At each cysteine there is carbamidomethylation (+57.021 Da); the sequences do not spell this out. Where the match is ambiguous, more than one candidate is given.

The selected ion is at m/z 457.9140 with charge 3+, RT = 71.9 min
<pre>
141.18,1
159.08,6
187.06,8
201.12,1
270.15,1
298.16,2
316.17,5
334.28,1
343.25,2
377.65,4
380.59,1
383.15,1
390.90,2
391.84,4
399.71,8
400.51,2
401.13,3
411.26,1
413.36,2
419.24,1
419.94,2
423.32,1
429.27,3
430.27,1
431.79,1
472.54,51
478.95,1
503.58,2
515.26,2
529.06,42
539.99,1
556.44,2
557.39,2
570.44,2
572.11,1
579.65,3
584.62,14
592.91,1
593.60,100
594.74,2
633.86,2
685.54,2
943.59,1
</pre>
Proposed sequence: DAEIPAINSWKK (prob. 90%)
Chemical formula: C62H98N16O19
Calculated mass: 1370.7194 Da
Error: +0.6 ppm
Share of listed intensity explained: 76%
Backbone bonds with an ion: 3 of 11
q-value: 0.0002
Species: Schizosaccharomyces pombe
Order taken from the database: D1-A2, P5-K12
Explained peaks:
<pre>
141.18,1 (unassigned)
159.08,6 (unassigned)
187.06,8 (b2)
201.12,1 (unassigned)
270.15,1 (unassigned)
298.16,2 (b3-H2O)
316.17,5 (b3)
334.28,1 (unassigned)
343.25,2 (unassigned)
377.65,4 (unassigned)
380.59,1 (unassigned)
383.15,1 (unassigned)
390.90,2 (unassigned)
391.84,4 (unassigned)
399.71,8 (unassigned)
400.51,2 (unassigned)
401.13,3 (unassigned)
411.26,1 (unassigned)
413.36,2 (unassigned)
419.24,1 (unassigned)
419.94,2 (unassigned)
423.32,1 (unassigned)
429.27,3 (b4)
430.27,1 (b4 M+1)
431.79,1 (unassigned)
472.54,51 (y8^2)
478.95,1 (unassigned)
503.58,2 (unassigned)
515.26,2 (unassigned)
529.06,42 (y9^2)
539.99,1 (unassigned)
556.44,2 (unassigned)
557.39,2 (unassigned)
570.44,2 (unassigned)
572.11,1 (unassigned)
579.65,3 (unassigned)
584.62,14 (y10-H2O^2)
592.91,1 (unassigned)
593.60,100 (y10^2)
594.74,2 (unassigned)
633.86,2 (unassigned)
685.54,2 (unassigned)
943.59,1 (unassigned)
</pre>

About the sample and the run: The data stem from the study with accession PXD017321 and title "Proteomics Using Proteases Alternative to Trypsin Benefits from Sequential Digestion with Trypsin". The analysed material came from Schizosaccharomyces pombe OY26. Fragmentation was carried out by CID, with LTQ Orbitrap Elite as the instrument. MS2 resolution: low (0.5 m/z tolerance).